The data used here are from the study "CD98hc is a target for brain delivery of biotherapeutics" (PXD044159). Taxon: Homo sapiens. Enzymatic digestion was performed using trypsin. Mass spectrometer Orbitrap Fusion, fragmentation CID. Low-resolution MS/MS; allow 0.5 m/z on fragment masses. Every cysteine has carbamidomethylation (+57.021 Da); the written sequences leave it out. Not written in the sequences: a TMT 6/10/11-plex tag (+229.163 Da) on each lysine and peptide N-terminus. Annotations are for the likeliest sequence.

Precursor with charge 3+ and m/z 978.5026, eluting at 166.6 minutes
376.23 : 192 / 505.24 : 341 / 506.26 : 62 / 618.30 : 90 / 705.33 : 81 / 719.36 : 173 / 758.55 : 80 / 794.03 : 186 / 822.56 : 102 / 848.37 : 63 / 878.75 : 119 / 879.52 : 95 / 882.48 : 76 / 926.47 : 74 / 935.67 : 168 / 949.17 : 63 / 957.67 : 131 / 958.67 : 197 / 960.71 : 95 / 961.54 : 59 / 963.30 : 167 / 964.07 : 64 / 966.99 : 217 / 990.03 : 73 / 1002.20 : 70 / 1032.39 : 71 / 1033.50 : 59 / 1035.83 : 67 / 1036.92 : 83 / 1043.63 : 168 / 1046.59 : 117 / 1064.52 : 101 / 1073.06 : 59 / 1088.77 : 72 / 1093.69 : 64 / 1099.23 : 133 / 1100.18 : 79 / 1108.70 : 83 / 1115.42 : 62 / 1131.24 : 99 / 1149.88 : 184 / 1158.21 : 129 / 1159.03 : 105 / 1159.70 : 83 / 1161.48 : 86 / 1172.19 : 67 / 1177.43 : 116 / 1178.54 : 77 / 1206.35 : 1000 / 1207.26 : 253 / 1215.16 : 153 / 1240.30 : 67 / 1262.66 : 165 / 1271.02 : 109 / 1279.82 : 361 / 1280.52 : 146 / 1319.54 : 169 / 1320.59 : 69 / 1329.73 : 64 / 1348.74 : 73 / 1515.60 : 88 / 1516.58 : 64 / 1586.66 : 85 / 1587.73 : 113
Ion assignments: 376.23: y1 | 505.24: y2 | 506.26: y2 iso1 | 618.30: y3 | 705.33: b4 | 719.36: y4 | 758.55: b12²⁺ | 794.03: b13²⁺ | 822.56: b14²⁺ | 848.37: y5 | 926.47: b16-H2O²⁺ | 935.67: b16²⁺ | 1032.39: b7 | 1033.50: b7 iso1 | 1043.63: b18²⁺ | 1046.59: y7-H2O | 1064.52: y7 | 1099.23: b19-H2O²⁺ | 1161.48: b8 | 1206.35: b21-H2O²⁺ | 1215.16: b21²⁺ | 1262.66: b9 | 1279.82: b22²⁺ | 1319.54: b10 | 1320.59: b10 iso1 | 1329.73: y10-H2O | 1515.60: b12 | 1516.58: b12 iso1 | 1586.66: b13
Proposed peptide: SWSDPTEETGPVAGILDTETLEK, almost certain
Explained intensity: 56%
Backbone bonds with an ion: 14 of 22
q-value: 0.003
Observed mass: 2932.486 Da
Specificity: one end was not made by the enzyme
Stretches of unproven order: S1-D4, P5-E7, P11-V12, D17-T18